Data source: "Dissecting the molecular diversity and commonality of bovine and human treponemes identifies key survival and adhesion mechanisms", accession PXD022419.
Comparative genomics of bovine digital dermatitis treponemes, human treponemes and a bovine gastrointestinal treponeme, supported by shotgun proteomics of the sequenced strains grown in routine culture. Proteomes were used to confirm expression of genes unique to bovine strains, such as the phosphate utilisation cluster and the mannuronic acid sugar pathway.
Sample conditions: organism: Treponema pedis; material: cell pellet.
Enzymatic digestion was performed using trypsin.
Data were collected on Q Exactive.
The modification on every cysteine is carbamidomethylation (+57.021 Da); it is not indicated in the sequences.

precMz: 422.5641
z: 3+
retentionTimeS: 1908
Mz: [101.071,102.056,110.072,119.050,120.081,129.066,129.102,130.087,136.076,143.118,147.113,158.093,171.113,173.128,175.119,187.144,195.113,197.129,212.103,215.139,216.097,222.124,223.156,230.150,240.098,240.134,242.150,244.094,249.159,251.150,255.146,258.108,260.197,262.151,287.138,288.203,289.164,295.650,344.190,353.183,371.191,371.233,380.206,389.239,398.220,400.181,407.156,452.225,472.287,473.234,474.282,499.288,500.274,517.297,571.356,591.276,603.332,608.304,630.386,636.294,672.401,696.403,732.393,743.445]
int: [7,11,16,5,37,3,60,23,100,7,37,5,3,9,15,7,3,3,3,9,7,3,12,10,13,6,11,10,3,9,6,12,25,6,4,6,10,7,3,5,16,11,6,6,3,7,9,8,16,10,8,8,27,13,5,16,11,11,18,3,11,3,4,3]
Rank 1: TKNEYLQEIK
Conf.: almost certain
Precursor error: +3.3 ppm | Intensity explained: 54% | Bond coverage: 8 of 9 | Source protein: C_GCAxxG_C_C family protein (TPE_0928, S6A892) | Residues: 3-12
Assignments: 147.113 is y1 +K, 260.197 is y2 +I, 389.239 is y3 +E, 517.297 is y4 +Q, 630.386 is y5 +L, 230.150 is b2 +TK, 344.190 is b3 +N, 473.234 is b4 +E, 636.294 is b5 +Y, 129.102 is y1-H2O, 130.087 is y1-NH3, 371.233 is y3-H2O, 499.288 is y4-H2O, 500.274 is y4-NH3, 608.304 is a5, 353.183 is int. LQE-H2O, 371.191 is int. LQE, 407.156 is int. NEY, 101.071 is Imm-Q, 102.056 is Imm-E, 136.076 is Imm-Y